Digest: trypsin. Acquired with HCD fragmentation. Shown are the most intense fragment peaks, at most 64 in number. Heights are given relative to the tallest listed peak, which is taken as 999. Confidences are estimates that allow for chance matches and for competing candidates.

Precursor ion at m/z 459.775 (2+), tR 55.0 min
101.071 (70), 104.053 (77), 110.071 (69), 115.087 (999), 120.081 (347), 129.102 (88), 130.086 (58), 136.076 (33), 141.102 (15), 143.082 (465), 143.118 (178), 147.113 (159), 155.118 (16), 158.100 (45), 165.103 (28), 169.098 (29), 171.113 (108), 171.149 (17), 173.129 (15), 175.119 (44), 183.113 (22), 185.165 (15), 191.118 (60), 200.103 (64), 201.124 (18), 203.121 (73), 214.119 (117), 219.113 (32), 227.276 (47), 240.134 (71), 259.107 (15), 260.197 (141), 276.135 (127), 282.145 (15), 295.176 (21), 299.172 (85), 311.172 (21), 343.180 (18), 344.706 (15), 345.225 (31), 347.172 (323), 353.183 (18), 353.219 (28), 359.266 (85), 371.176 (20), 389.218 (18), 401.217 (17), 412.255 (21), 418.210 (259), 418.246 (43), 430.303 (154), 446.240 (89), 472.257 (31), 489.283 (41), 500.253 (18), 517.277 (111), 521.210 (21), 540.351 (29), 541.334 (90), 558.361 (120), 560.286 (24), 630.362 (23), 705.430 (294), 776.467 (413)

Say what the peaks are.
m/z 147.113: y1 +K
m/z 260.197: y2 +I
m/z 359.266: y3 +V
m/z 430.303: y4 +A
m/z 558.361: y5 +Q
m/z 705.430: y6 +F
m/z 353.219: y6 2+
m/z 776.467: y7 +A
m/z 143.082: b1 +(+43.01)-V
m/z 214.119: b2 +A
m/z 560.286: b5 +FQA
m/z 129.102: y1-H2O
m/z 130.086: y1-NH3
m/z 541.334: y5-NH3
m/z 344.706: y6-NH3 2+
m/z 343.180: b3-H2O
m/z 115.087: a1
m/z 143.118: int. AV-CO
m/z 171.113: int. AV
m/z 191.118: int. AF-CO
m/z 200.103: int. QA
m/z 219.113: int. AF
m/z 276.135: int. FQ
m/z 299.172: int. QAV
m/z 347.172: int. AFQ
m/z 412.255: int. QAVI
m/z 418.210: int. AFQA
m/z 446.240: int. FQAV
m/z 101.071: Q immonium
m/z 120.081: F immonium

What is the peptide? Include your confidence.
(+43.01)-VAFQAVIK
Reliability: highly likely

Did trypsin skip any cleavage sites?
None were missed.